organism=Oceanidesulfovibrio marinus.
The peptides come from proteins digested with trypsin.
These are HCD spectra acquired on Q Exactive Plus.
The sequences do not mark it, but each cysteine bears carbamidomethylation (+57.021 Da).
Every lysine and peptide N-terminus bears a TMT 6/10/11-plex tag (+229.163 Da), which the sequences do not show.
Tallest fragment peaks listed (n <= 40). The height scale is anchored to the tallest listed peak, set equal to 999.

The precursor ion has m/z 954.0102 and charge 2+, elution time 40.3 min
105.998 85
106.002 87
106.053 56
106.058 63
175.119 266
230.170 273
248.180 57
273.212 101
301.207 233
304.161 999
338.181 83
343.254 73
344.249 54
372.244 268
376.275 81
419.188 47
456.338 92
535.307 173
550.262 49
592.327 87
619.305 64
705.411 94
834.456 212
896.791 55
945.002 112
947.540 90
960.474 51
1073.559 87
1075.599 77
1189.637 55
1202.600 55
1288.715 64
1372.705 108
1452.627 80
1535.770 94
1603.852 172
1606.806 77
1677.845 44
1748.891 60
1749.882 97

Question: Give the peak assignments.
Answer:
ion	m/z
y(1)+	175.12
cleaved tag	230.17
a(1)+	273.21
b(1)+	301.21
y(2)+	304.16
a(2)+	344.25
b(2)+	372.24
y(3)+	419.19
b(3)+	535.31
b(4)+	592.33
y(5)+	619.31
b(5)+	705.41
b(6)+	834.46
precursor-H2O++	945.00
b(7)+	947.54
y(8)+	960.47
y(9)+	1073.56
b(8)+	1075.60
b(9)+	1189.64
y(10)+	1202.60
b(10)+	1288.72
y(12)+	1372.71
y(13)+	1535.77
b(13)+	1603.85
y(14)+	1606.81

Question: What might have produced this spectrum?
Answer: AAYGLEIQNVSLDER, 0.99